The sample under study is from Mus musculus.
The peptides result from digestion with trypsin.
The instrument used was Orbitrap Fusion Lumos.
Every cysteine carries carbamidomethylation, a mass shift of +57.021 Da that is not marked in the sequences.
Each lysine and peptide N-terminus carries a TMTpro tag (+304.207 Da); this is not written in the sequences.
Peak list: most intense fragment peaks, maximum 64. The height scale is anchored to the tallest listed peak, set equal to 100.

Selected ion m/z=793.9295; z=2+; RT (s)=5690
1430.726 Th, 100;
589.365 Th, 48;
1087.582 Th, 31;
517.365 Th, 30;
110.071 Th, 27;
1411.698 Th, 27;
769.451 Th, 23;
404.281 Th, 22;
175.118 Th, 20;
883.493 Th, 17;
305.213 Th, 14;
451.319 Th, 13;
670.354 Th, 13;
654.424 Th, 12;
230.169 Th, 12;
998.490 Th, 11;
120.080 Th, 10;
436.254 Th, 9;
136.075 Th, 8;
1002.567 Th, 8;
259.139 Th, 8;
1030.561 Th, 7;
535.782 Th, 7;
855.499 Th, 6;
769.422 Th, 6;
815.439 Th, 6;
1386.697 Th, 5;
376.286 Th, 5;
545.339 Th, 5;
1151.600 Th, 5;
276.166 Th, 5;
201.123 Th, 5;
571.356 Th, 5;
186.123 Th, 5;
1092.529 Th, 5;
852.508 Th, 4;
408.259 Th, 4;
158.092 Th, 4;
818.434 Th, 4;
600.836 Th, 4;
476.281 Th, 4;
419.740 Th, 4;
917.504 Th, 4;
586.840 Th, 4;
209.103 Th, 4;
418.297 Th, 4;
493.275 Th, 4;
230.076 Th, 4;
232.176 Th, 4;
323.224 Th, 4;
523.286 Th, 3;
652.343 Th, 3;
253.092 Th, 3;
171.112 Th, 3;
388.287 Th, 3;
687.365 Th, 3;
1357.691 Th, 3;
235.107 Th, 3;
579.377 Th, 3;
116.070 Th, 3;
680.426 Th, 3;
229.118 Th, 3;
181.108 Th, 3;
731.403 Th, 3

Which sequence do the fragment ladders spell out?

Neutral mass 1585.844 Da (precursor m/z 793.9295, 2+).

Here is the y series, read from the C-terminus and starting from water plus a proton (19.018):
y1 175.118: +156.100 = R
y2 276.166: +101.048 = T
y4 476.281: +200.115 = maybe L/I + S, or T + V; order not shown
y5 589.365: +113.084 = L/I
y7 818.434: +229.069 = maybe D + N; order not shown
y8 917.504: +99.070 = V
y10 1151.600: +234.096 = maybe A + Y, or F + S, or H + P; order not shown
Spacing between the final y ion and MH+: 435.25 = M with the terminal +304.21

Reading the b ions from the N-terminus, with a proton (1.007) as the start:
b1 436.254: +435.247 = M with the terminal +304.21
b2 523.286: +87.032 = S
b3 670.354: +147.068 = F
b4 769.422: +99.068 = V
b6 998.490: +229.068 = maybe D + N; order not shown

What the steps support is MSFV<229.068>L<200.115>TR; they leave the rest open. L stands for leucine or isoleucine, which have the same mass.

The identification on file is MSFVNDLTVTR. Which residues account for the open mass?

229.068: ND, 229.070 by calculation
200.115: TV, 200.116 by calculation
Its calculated mass is 1585.846 Da, and the precursor gives 1585.844.

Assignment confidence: 0.99
Ion assignments: 120.080 (Imm-F), 158.092 (y1-NH3), 175.118 (y1), 259.139 (y2-NH3), 276.166 (y2), 305.213 (whole tag), 408.259 (a1), 436.254 (b1), 476.281 (y4), 523.286 (b2), 571.356 (y5-H2O), 589.365 (y5), 652.343 (b3-H2O), 670.354 (b3), 687.365 (y6-NH3), 769.422 (b4), 818.434 (y7), 917.504 (y8), 998.490 (b6), 1151.600 (y10)